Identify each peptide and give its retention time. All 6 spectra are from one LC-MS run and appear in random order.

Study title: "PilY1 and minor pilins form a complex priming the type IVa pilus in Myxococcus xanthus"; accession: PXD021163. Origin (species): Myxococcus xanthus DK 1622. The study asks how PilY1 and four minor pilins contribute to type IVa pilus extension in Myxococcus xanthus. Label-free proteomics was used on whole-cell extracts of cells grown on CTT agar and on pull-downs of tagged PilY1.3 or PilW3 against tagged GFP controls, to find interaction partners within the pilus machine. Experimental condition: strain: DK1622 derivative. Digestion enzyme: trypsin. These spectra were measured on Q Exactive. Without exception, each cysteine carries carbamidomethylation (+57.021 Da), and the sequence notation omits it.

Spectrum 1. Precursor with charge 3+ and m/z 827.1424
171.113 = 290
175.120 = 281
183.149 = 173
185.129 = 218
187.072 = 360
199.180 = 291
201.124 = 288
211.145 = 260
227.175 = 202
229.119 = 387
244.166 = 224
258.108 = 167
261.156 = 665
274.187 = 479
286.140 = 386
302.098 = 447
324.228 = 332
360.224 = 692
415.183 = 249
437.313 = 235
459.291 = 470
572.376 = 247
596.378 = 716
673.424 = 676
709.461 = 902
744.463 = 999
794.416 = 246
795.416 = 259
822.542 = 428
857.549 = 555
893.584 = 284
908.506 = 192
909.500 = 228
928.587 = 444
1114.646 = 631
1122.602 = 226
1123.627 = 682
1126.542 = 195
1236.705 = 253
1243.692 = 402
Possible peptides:
* SGKPLIIIADDIEGEALATLVVNK - very strong
Peak assignments:
y7 744.46
b7 709.46
b6 596.38
y3 360.22
b11 1123.63
y6 673.42
y2 261.16
y11 1114.65
y8 857.55
y4 459.29
ADD internal 302.10
y9 928.59
b8 822.54
y12 1243.69
DI internal 229.12
AD internal 187.07
PLI internal 324.23
LI-CO internal 199.18
DI-CO internal 201.12
b9 893.58
PL internal 211.15
IADD internal 415.18
y5 572.38
PLII internal 437.31
IA internal 185.13
LI internal 227.18
PL-CO internal 183.15
GEA internal 258.11
RT: 100.7 min

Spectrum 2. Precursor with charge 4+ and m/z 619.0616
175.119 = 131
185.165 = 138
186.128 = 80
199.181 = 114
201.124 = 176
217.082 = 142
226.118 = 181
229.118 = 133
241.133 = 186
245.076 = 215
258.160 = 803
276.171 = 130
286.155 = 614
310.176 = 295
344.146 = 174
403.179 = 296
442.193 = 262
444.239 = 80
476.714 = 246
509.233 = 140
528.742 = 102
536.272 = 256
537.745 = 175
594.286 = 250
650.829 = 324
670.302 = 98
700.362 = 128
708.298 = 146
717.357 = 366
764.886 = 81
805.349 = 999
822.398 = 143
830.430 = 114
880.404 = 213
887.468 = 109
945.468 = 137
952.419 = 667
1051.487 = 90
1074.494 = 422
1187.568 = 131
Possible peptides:
* KFPQTDIDEVILGHTNEPEYK - very strong
Peak assignments:
b2-H2O 258.16
b6 717.36
y11(2+) 650.83
y2 310.18
PQTD internal 442.19
y4 536.27
y10(2+) 594.29
DE internal 245.08
y7 880.40
PQ internal 226.12
DI-CO internal 201.12
y9(2+) 537.75
DID internal 344.15
y14(2+) 822.40
TD internal 217.08
y8(2+) 509.23
b8 945.47
DI internal 229.12
y10 1187.57
b2 276.17
y12(2+) 700.36
y9-H2O(2+) 528.74
PQTDID internal 670.30
y13(2+) 764.89
RT: 68.3 min

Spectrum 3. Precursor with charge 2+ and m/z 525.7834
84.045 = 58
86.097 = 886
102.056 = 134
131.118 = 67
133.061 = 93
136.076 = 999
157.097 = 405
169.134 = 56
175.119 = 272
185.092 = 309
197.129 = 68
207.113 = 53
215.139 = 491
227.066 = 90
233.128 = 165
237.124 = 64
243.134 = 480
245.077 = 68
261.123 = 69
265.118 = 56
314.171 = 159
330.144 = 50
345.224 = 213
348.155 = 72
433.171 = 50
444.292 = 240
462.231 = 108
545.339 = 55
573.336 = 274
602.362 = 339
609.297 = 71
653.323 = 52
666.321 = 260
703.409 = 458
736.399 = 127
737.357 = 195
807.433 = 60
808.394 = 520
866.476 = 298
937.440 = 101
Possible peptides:
* SPYTGTVIGR - very strong
Peak assignments:
Y immonium 136.08
L/I immonium 86.10
y7 703.41
a2 157.10
y6 602.36
b2 185.09
y8 866.48
y1 175.12
y4 444.29
y3 345.22
PY-CO internal 233.13
b3 348.16
PY internal 261.12
YT-CO internal 237.12
YT internal 265.12
y5 545.34
b3-H2O 330.14
Probable second peptide in the scan: LEAAGFSAER, charge 2, m/z 525.76; its peaks: b2 243.13, b3 314.17, y4 462.23, y5 609.30, y6 666.32, y7 737.36, y8 808.39, y9 937.44
RT: 30.3 min

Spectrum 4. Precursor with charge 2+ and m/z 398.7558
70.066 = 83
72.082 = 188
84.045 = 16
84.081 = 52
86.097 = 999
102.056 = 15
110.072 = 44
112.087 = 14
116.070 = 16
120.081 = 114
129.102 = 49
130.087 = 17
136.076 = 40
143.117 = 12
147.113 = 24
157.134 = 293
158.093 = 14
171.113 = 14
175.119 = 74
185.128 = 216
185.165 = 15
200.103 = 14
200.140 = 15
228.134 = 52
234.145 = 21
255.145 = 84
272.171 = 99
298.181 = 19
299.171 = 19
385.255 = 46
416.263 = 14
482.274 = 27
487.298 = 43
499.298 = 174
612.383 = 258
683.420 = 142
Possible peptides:
* LALNIPR - very strong
Peak assignments:
L/I immonium 86.10
a2 157.13
y5 612.38
b2 185.13
y4 499.30
y6 683.42
y2 272.17
y2-NH3 255.15
P immonium 70.07
y1 175.12
LN internal 228.13
y3 385.26
y4-NH3 482.27
ALN internal 299.17
y5-NH3(2+) 298.18
LN-CO internal 200.14
y1-NH3 158.09
R-NH3 immonium 112.09
RT: 51.3 min

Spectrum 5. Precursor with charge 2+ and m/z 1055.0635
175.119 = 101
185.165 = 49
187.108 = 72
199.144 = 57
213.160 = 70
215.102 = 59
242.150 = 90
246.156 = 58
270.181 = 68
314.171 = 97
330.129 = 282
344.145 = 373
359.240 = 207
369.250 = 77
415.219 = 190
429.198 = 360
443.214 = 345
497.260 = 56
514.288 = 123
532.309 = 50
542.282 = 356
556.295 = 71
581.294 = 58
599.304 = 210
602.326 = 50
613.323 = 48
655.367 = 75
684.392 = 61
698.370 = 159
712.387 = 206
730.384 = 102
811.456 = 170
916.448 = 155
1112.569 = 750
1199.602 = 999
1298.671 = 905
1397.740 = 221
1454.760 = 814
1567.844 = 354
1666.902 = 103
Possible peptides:
* IDDVVLGVVSPVGEQGADIAR - very strong
Peak assignments:
y12 1199.60
y13 1298.67
y15 1454.76
y11 1112.57
b3 344.15
DDVV internal 429.20
b5 542.28
y16 1567.84
b4 443.21
DDV internal 330.13
y14 1397.74
y3 359.24
b7 712.39
a4 415.22
b8 811.46
y9 916.45
a5 514.29
y17 1666.90
y7 730.38
y1 175.12
DVV internal 314.17
VVLG internal 369.25
b6 655.37
VS internal 187.11
VL internal 213.16
VLG internal 270.18
a7 684.39
DV internal 215.10
y2 246.16
VV internal 199.14
y6 602.33
VL-CO internal 185.17
RT: 80.1 min

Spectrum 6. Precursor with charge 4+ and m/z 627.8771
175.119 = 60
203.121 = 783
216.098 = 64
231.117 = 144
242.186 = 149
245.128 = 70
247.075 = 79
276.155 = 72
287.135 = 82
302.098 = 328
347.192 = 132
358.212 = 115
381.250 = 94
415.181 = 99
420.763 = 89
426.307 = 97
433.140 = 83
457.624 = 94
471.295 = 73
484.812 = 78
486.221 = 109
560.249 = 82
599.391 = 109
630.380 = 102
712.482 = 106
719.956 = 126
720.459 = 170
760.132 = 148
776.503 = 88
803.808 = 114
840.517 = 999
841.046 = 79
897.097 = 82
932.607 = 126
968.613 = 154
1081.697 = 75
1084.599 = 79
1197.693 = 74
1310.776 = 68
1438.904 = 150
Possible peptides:
* VMDGEIALKLPFLLKPLGLIAEK - very strong
Peak assignments:
y8 840.52
a2 203.12
DGE internal 302.10
y13(2+)+i 720.46
y9 968.61
y13 1438.90
LK internal 242.19
y21(3+) 760.13
b2 231.12
y3 347.19
y13(2+) 719.96
y17(2+) 932.61
LPF internal 358.21
y22(3+) 803.81
PFLLK internal 599.39
y6 630.38
DGEI internal 415.18
IALK internal 426.31
PLGL internal 381.25
y8(2+) 420.76
y14(2+) 776.50
MDGE internal 433.14
y16(2+) 897.10
MD internal 247.08
y9(2+) 484.81
y10 1081.70
LPFL internal 471.30
y2 276.16
PF internal 245.13
RT: 118.8 min